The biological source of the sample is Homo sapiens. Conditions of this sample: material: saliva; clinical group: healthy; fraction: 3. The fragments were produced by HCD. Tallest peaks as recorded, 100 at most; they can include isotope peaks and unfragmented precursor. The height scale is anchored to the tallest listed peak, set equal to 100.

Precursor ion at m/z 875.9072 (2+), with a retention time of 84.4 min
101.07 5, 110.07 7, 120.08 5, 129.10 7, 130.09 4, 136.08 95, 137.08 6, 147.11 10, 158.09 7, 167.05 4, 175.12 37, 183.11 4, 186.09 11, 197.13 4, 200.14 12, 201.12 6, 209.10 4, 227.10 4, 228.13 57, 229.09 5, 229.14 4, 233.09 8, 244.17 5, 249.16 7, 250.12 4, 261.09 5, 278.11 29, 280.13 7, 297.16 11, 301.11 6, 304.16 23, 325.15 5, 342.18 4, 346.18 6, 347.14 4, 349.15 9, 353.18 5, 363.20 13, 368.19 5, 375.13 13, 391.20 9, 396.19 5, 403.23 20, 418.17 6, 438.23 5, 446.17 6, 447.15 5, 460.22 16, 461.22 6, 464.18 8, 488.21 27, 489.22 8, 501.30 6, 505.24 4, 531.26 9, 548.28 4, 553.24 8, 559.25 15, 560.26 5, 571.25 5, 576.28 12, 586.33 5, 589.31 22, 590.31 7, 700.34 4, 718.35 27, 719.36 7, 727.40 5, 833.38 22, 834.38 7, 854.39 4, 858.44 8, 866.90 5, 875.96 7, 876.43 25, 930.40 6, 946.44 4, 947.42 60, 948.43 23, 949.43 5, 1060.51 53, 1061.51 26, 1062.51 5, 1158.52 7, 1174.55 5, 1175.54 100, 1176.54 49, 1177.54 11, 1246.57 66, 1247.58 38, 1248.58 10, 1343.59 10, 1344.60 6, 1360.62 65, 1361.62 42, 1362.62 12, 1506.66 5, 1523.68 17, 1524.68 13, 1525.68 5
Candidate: GGIYNADLNDEWVQ[Deamidated]R (near certain, 99%)
Mods: deamidation on Q14; Calculated monoisotopic mass: 1749.7958 Da; Taxon: Homo sapiens; Neutral mass: 1749.800 Da
Assignments: 136.08 immonium Y, 137.08 immonium Y isotope, 158.09 y1-NH3, 175.12 y1, 186.09 int(NA), 200.14 a3, 228.13 b3, 229.14 b3 isotope, 250.12 int(YN-CO), 278.11 int(YN), 301.11 int(NAD), 304.16 y2, 349.15 int(YNA), 363.20 a4, 391.20 b4, 403.23 y3, 464.18 int(YNAD), 488.21 b5-NH3, 489.22 b5-NH3 isotope, 505.24 b5, 548.28 a6, 559.25 b6-NH3, 560.26 b6-NH3 isotope, 576.28 b6, 589.31 y4, 590.31 y4 isotope, 700.34 y5-H2O, 718.35 y5, 719.36 y5 isotope, 833.38 y6, 834.38 y6 isotope, 866.90 prec-H2O++, 930.40 y7-NH3, 947.42 y7, 948.43 y7 isotope, 949.43 y7 2nd isotope, 1060.51 y8, 1061.51 y8 isotope, 1062.51 y8 2nd isotope, 1158.52 y9-NH3, 1175.54 y9, 1176.54 y9 isotope, 1177.54 y9 2nd isotope, 1246.57 y10, 1247.58 y10 isotope, 1248.58 y10 2nd isotope, 1343.59 y11-NH3, 1344.60 y11-NH3 isotope, 1360.62 y11, 1361.62 y11 isotope, 1362.62 y11 2nd isotope, 1506.66 y12-NH3, 1523.68 y12, 1524.68 y12 isotope, 1525.68 y12 2nd isotope